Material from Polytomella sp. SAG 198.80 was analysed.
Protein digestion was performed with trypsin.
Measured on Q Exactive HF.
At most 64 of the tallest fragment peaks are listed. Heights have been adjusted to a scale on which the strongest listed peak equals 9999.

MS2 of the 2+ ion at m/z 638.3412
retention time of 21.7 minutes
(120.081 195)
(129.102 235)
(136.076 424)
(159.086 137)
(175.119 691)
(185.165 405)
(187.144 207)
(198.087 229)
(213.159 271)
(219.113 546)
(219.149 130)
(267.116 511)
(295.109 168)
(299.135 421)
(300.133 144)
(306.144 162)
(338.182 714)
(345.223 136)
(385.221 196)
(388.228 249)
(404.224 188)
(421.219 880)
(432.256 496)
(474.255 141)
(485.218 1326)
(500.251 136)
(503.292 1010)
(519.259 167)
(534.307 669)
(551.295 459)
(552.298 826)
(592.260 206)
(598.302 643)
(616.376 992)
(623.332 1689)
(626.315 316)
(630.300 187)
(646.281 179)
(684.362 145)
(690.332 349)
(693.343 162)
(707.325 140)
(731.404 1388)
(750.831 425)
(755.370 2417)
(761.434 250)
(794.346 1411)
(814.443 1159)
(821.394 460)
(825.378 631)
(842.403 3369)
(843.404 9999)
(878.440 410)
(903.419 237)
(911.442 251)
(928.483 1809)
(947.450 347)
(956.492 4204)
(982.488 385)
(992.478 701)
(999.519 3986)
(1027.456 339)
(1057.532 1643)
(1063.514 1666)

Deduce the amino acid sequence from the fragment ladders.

The precursor has m/z 638.3412 and charge 2+, which gives a neutral mass of 1274.668 Da.

With water plus a proton (19.018) as the starting point, the y ladder from the C-terminus reads:
y1 175.119: +156.101 = R
y3 345.223: +170.104 = possibly A + V, or G + L/I
y4 432.256: +87.033 = S
y5 503.292: +71.036 = A
y6 616.376: +113.084 = L/I
y7 731.404: +115.028 = D
y8 878.440: +147.036 = M(+15.99)
y9 992.478: +114.038 = N
y10 1063.514: +71.036 = A
Last y ion to whole peptide (MH+): 212.16 = possibly L/I + V

From these steps alone: [gap 212.16]ANM(ox)DLAS[gap 170.104]R. Each L may be isoleucine.

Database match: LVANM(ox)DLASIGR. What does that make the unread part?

212.16 Da is LV, whose residues add up to 212.152.
170.104 Da is IG, whose residues add up to 170.106.
Peptide mass: 1274.665 Da (calculated).

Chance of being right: 99%
Marked peaks:
y1	175.119
a2	185.165
b2	213.159
y3	345.223
y4	432.256
y5	503.292
y6	616.376
y7	731.404
b7-H2O	755.370
y8-CH4SO	814.443
y8	878.440
y9-CH4SO	928.483
y9	992.478
y10-CH4SO	999.519
y10	1063.514